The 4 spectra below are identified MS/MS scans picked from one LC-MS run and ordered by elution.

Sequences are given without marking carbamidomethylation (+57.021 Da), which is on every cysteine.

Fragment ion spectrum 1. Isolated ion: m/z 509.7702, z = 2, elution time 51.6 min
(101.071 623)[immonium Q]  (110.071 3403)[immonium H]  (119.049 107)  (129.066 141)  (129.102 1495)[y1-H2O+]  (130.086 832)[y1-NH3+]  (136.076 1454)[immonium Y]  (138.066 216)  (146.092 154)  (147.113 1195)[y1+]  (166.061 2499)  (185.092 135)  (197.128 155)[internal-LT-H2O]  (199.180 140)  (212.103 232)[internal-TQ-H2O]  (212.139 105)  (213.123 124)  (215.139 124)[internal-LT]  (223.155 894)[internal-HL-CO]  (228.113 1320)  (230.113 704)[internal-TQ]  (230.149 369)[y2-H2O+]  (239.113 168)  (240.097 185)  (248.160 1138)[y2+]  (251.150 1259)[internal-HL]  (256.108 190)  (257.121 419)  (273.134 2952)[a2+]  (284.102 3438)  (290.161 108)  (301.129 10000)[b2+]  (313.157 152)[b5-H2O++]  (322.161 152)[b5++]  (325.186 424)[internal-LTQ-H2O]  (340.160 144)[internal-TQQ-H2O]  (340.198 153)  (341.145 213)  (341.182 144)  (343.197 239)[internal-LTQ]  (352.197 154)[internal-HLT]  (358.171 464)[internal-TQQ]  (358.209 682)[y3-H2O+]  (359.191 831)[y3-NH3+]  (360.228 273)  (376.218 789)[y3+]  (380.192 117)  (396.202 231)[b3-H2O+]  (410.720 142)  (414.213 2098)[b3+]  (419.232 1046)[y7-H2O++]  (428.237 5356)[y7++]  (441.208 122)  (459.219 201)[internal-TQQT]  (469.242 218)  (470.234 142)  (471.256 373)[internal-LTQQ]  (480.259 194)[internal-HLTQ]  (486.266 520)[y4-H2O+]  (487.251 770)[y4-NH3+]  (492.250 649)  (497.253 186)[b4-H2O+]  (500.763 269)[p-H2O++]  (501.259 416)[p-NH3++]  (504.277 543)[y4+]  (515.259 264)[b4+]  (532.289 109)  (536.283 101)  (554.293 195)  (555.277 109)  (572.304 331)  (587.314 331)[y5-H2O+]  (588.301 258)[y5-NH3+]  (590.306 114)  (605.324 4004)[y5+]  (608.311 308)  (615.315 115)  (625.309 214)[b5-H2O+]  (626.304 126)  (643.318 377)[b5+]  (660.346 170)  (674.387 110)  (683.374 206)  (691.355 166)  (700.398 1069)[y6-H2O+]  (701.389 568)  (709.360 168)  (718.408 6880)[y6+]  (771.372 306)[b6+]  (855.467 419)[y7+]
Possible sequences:
1) YHLTQQTK, probability 0.99
Elemental formula: C45H71N13O14
Precursor error: +1.5 ppm

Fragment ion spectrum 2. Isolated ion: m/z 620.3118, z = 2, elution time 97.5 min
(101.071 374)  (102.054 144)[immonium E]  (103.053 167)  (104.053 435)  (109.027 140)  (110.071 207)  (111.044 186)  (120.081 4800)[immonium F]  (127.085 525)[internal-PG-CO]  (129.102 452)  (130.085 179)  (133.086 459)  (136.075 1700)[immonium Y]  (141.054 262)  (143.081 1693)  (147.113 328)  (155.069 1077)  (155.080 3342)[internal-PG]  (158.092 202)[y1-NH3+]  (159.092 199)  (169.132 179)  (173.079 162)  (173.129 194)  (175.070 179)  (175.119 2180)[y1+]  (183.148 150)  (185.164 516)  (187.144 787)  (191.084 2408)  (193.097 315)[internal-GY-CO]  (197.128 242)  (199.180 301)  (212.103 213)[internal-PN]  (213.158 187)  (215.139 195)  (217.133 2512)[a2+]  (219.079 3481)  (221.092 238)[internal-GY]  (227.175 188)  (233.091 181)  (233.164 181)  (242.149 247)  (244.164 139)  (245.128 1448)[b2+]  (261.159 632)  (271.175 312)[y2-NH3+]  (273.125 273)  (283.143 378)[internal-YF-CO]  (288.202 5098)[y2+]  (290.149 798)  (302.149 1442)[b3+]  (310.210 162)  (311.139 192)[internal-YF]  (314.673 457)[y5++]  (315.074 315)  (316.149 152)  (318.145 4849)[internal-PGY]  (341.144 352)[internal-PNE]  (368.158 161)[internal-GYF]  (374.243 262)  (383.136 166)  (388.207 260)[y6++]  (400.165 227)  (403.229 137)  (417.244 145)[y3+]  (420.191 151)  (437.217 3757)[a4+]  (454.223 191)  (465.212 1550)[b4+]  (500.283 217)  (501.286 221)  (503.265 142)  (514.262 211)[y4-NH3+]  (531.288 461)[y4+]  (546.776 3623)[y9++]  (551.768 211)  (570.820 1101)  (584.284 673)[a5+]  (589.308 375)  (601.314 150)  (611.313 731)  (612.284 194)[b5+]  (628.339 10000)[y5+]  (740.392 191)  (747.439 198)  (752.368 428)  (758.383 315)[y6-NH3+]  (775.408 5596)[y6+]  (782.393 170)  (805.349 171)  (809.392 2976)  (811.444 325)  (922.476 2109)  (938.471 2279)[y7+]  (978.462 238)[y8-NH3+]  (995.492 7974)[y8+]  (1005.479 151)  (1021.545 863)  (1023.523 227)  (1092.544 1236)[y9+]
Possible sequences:
1) FPGYFPNELR, probability 0.99
Elemental formula: C60H82N14O15
Precursor error: +0.5 ppm

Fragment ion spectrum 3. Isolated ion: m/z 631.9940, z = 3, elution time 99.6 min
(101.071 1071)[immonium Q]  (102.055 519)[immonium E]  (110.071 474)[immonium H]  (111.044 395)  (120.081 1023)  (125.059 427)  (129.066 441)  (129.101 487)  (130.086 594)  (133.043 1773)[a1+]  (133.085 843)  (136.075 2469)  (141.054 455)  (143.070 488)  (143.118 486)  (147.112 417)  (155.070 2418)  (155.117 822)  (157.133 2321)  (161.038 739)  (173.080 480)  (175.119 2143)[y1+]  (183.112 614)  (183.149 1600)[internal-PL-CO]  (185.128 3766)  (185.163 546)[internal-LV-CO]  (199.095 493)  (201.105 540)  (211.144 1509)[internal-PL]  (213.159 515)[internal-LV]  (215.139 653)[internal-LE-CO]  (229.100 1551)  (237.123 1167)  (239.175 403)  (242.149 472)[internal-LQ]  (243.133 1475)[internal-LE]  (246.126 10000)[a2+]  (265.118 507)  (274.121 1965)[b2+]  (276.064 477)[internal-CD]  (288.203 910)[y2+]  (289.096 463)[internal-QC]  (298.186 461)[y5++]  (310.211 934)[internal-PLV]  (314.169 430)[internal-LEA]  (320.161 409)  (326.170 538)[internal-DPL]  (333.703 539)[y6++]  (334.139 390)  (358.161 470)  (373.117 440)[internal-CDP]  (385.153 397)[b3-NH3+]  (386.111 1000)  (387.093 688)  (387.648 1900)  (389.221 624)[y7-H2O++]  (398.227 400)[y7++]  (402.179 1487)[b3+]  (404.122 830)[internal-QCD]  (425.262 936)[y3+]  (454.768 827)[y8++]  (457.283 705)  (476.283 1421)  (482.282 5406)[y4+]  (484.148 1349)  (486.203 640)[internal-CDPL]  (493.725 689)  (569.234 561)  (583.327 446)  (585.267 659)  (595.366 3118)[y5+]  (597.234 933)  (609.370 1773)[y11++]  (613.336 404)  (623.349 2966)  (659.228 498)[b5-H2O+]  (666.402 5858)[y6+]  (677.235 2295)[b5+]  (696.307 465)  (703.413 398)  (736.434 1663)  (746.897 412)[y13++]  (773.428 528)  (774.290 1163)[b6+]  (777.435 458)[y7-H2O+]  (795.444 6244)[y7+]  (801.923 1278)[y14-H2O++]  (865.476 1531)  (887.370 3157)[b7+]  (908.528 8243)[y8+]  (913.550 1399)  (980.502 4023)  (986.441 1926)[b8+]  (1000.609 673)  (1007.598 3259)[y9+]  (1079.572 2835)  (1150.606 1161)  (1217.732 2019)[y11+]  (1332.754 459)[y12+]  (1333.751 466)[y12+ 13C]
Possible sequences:
1) CLQCDPLVLEALGHLR, probability 0.99
Elemental formula: C81H136N24O24S2
Precursor error: +0.1 ppm
Looks chimeric with: IAVDELFTSLR/2 at m/z 632.35, with 185.128 is b2+, 476.283 is y4+, 623.349 is y5+, 736.434 is y6+, 865.476 is y7+, 980.502 is y8+, 1079.572 is y9+, 1150.606 is y10+

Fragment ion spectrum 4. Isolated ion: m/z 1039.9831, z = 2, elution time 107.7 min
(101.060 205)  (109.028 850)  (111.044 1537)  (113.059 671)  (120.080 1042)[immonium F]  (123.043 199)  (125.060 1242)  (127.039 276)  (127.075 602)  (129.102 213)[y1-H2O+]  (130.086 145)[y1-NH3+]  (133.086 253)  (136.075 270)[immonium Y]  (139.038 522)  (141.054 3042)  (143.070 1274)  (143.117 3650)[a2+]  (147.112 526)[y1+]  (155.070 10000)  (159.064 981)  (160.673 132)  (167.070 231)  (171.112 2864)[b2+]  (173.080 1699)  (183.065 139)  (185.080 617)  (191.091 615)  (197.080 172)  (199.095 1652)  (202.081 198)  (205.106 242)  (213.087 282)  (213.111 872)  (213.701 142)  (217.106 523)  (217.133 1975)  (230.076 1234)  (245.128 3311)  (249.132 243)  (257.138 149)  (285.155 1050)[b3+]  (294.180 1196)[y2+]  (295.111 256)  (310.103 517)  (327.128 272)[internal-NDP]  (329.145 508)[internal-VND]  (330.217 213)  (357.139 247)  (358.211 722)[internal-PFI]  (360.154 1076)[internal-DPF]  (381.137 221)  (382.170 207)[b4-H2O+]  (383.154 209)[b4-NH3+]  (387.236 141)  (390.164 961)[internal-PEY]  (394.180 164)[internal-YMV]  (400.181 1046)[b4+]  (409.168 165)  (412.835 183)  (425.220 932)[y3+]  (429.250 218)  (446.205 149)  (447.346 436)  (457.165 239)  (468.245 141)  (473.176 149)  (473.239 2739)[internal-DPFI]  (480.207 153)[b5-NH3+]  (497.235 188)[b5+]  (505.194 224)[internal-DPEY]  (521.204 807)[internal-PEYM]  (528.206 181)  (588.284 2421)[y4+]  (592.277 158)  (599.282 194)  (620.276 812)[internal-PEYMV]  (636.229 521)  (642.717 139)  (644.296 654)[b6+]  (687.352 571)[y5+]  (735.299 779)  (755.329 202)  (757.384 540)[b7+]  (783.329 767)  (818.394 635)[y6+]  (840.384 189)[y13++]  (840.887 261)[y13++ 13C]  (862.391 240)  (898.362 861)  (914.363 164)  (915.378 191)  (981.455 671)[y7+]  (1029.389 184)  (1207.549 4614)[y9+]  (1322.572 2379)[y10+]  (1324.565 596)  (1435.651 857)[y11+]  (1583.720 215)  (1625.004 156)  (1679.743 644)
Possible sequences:
1) AVNDPFIDPEYMVYMFK, probability 0.99
Elemental formula: C98H139N19O27S2
Precursor error: -0.6 ppm

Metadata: Organism(s): Homo sapiens. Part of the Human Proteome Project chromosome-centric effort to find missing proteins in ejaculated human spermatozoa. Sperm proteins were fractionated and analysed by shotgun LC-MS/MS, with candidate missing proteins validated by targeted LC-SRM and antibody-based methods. Conditions of this sample: material: ejaculated spermatozoa. The experiment used HCD for fragmentation.